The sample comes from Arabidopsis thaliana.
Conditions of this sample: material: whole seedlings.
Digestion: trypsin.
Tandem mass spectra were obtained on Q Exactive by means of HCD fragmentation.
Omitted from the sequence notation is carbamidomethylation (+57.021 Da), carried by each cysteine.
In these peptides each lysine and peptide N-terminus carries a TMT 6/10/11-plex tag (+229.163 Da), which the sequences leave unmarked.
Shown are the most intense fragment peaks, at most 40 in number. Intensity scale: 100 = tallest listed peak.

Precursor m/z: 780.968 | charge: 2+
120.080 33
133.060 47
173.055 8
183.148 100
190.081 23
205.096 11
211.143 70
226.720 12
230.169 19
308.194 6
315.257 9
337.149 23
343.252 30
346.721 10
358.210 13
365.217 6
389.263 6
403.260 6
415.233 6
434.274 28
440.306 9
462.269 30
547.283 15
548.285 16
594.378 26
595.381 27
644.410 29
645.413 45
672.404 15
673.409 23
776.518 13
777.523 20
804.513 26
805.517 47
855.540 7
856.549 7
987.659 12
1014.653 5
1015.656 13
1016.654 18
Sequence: LPPGPIPIPIFGN (confidence 99%)
PTMs: only the fixed ones; Share of listed intensity explained: 40%; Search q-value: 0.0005; Precursor neutral mass: 1559.921 Da; Specificity: one end was not made by the enzyme; Stretches of unproven order: P3-G4, P5-I6, P7-I8, P9-I10
Identified fragments: 133.060: y1, 190.081: y2, 337.149: y3, 547.283: y5, 343.252: b1, 440.306: b2, 594.378: b4, 804.513: b6, 1014.653: b8, 173.055: y2-NH3, 315.257: a1, 776.518: a6, 308.194: internal PIP, 358.210: internal PIF, 365.217: internal PGPI, 415.233: internal PIFG, 462.269: internal PPGPI, 120.080: Imm-F, 230.169: cleaved tag